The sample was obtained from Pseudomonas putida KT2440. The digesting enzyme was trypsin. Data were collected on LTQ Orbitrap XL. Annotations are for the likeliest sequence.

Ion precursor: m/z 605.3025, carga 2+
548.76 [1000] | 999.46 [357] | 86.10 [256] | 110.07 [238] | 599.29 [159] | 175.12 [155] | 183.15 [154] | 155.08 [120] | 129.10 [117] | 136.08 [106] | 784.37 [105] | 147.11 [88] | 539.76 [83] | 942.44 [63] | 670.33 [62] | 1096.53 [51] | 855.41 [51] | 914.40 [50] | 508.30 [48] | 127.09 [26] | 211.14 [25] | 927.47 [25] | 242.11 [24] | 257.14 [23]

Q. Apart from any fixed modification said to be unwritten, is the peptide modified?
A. The answer is no.

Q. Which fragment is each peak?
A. 175.12 [y1]; 599.29 [y4]; 670.33 [y5]; 784.37 [y6]; 855.41 [y7]; 942.44 [y8]; 999.46 [y9]; 1096.53 [y10]; 548.76 [y10^2+]; 211.14 [b2]; 539.76 [y10-H2O^2+]; 183.15 [a2]; 127.09 [internal PG-CO]; 155.08 [internal PG]; 242.11 [internal PGS]; 86.10 [imm L/I]; 136.08 [imm Y]

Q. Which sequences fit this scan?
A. {"LPGSANAFYNR": 0.99}

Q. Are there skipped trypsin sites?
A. No missed cleavages.

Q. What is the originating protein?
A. AMP nucleosidase (amn, Q88DP5), residues 440 to 450.